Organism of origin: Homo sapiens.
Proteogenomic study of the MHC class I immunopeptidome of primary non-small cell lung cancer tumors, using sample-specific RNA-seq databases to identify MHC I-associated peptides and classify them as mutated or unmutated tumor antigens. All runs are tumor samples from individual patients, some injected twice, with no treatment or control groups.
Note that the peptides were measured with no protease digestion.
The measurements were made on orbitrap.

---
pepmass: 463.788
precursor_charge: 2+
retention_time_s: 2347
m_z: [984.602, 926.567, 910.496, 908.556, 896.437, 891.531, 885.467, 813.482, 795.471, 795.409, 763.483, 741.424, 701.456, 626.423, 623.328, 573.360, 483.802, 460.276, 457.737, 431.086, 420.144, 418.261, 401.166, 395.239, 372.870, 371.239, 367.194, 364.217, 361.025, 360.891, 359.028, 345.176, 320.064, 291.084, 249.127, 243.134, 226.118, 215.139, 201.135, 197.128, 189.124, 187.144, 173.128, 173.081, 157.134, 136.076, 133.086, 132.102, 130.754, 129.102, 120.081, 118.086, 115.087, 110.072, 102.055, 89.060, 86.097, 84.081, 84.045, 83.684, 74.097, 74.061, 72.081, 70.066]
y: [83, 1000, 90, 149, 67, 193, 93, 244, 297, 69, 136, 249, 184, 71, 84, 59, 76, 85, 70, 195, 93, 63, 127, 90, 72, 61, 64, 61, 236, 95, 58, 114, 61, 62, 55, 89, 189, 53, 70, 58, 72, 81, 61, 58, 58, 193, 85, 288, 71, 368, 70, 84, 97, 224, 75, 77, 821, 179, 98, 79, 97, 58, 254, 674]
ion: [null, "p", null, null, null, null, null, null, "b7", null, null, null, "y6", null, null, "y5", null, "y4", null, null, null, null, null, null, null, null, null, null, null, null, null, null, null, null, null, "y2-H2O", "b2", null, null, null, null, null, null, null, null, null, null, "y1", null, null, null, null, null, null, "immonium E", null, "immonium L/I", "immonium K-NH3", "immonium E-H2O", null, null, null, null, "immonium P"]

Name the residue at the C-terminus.
Leucine or isoleucine, i.e. L/I.

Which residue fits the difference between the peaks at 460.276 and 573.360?
Taking the difference yields 113.084, in agreement with leucine or isoleucine (L/I), residue mass 113.084.

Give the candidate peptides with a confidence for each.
{"PQKIKAEL": 0.98}

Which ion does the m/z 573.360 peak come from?
m/z 573.360 = y5; the last 5 residues (IKAEL), charge 1+.